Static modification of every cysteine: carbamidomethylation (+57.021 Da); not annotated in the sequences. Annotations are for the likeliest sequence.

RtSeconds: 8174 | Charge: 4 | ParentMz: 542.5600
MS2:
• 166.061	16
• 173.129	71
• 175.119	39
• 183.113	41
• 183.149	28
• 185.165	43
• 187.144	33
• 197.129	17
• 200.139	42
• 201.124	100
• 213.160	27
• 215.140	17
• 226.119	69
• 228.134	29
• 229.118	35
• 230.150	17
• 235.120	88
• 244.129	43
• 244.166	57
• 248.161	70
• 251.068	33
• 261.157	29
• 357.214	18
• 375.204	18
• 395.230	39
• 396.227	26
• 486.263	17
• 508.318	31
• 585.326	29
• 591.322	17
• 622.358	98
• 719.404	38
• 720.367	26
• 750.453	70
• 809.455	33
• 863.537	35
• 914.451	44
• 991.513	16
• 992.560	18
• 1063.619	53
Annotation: 187.144 is int(TI-CO), 197.129 is int(TI-H2O), 200.139 is int(NL-CO), 201.124 is a(2), 215.140 is int(TI), 228.134 is int(NL), 229.118 is b(2), 230.150 is y(2)-H2O, 235.120 is int(PH), 244.129 is int(DK), 248.161 is y(2), 357.214 is b(3), 375.204 is int(NLF), 395.230 is y(3), 508.318 is y(4), 585.326 is b(5), 591.322 is int(PHATIA), 622.358 is y(5), 750.453 is y(6), 863.537 is y(7), 1063.619 is y(9)
Ranked matches:
  LDKVEPHATIAEIKNLFTK - near certain, 99%
Formula: C99H163N25O29
Calculated monoisotopic mass: 2166.2049 Da
Share of listed intensity explained: 57%
Bonds covered: 10 of 18
Precursor neutral mass: 2166.211 Da
Order not fixed by the main ion series: L1-D2, V4-E5, P6-I10, A11-E12, T18-K19

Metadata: Species: Homo sapiens. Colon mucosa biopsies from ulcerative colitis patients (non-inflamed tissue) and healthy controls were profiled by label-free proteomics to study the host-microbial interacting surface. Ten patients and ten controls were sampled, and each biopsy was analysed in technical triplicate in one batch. The sample: material: colon mucosa biopsy (sigmoid); clinical group: ulcerative colitis (non-inflamed tissue); method: nanoLC C18, Q Exactive Plus, positive DDA, label-free. Acquired with HCD fragmentation.